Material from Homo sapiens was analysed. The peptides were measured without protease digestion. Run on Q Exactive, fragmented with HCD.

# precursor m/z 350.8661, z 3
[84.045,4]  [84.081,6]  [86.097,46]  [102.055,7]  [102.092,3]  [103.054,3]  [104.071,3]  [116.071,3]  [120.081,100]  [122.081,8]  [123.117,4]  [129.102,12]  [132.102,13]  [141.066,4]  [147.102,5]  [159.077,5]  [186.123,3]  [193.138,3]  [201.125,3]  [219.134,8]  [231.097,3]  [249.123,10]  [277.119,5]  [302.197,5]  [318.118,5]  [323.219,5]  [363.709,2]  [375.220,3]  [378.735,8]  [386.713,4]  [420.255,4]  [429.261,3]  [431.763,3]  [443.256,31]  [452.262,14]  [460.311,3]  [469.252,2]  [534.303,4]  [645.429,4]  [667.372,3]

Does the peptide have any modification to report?
No, none.

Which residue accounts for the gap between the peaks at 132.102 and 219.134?
A residue mass of 87.032, that of serine (S), matches the observed gap of 87.032.

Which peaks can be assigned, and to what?
mz,ion
132.102,y1 +L
219.134,y2 +S
460.311,y4 +KI
645.429,y6 +GK
323.219,y6 2+
452.262,y8 2+ +EE
277.119,b2 +FE
201.125,y2-H2O
378.735,y7-H2O 2+
443.256,y8-H2O 2+
249.123,a2
186.123,int(GK)
84.045,imm E-H2O
84.081,imm K-NH3
86.097,imm L/I
102.055,imm E
120.081,imm F

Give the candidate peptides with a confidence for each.
1. FEEGKKISL: near certain

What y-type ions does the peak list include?
y1, y2, y4, y6 and y8.

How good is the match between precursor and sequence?
Theoretical m/z 350.8658; mass error +0.7 ppm.

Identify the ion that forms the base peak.
mz=120.081; ion=imm F; description=the immonium ion of phenylalanine